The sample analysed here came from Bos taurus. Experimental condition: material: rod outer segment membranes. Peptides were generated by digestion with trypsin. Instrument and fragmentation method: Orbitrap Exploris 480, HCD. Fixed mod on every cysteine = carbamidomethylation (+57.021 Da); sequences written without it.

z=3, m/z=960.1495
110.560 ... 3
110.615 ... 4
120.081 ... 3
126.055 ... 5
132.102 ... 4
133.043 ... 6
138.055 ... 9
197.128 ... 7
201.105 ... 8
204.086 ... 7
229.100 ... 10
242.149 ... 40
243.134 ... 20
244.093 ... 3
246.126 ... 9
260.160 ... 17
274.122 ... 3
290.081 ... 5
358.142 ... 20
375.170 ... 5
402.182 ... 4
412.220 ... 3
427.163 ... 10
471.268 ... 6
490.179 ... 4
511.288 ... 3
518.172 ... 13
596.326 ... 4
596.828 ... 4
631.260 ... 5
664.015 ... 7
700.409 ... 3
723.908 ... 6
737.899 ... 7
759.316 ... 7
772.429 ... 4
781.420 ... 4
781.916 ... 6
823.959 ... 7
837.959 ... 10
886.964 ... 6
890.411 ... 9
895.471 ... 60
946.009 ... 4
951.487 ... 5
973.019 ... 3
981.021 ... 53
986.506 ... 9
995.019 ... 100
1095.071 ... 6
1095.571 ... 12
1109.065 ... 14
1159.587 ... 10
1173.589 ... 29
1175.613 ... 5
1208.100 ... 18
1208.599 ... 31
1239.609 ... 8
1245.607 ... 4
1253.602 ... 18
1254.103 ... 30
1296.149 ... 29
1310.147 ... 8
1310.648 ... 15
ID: RVQSPPPLCRPSVSIDQAPMECIQL [99%]
Backbone bonds with an ion: 12 of 24
Organism: Bos taurus
Observed mass: 2877.427 Da
Annotated peaks: 132.102 -> y1 | 260.160 -> y2 | 890.411 -> y7 | 471.268 -> b4 | 596.326 -> b10++ | 737.899 -> b13++ | 781.420 -> b14++ | 837.959 -> b15++ | 895.471 -> b16++ | 995.019 -> b18++ | 1109.065 -> b20++ | 1173.589 -> b21++ | 1253.602 -> b22++ | 1310.147 -> b23++ | 242.149 -> y2-H2O | 243.134 -> y2-NH3 | 120.081 -> b2-NH3++ | 886.964 -> b16-NH3++ | 986.506 -> b18-NH3++ | 201.105 -> int(PM-CO) | 229.100 -> int(PM) | 244.093 -> int(DQ) | 246.126 -> int(LC-CO) | 274.122 -> int(LC) | 290.081 -> int(EC) | 358.142 -> int(PME) | 402.182 -> int(CIQ) | 412.220 -> int(VQSP) | 518.172 -> int(PMEC) | 631.260 -> int(PMECI) | 759.316 -> int(PMECIQ) | 133.043 -> imm(C(cam)) | 596.828 -> b10++ isotope | 781.916 -> b14++ isotope | 1254.103 -> b22++ isotope | 1310.648 -> b23++ isotope